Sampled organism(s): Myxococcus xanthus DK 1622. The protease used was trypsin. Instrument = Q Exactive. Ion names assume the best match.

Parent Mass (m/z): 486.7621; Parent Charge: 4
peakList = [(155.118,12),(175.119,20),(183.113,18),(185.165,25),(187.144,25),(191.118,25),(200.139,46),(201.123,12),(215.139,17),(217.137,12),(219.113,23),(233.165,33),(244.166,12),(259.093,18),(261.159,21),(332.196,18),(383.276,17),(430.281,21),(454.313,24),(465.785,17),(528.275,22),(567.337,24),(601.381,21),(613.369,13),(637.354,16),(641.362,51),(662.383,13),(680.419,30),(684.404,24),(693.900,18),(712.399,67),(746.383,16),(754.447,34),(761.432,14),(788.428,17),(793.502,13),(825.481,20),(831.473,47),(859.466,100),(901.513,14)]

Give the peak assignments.
175.119,y1 +R
430.281,y4 +AAL
567.337,y5 +H
680.419,y6 +I
793.502,y7 +I
465.785,y8^2 +H
637.354,y11^2 +DLD
693.900,y12^2 +L
332.196,y6-NH3^2
200.139,a2

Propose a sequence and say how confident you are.
NLNSELDLDHIIHAALR, probability 0.99

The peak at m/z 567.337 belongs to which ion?
That's y5 at m/z 567.337, in other words the last 5 residues (HAALR), charge 1+.

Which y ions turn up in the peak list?
y1, y4, y5, y6, y7, y8, y11 and y12.

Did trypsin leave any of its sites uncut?
None were missed.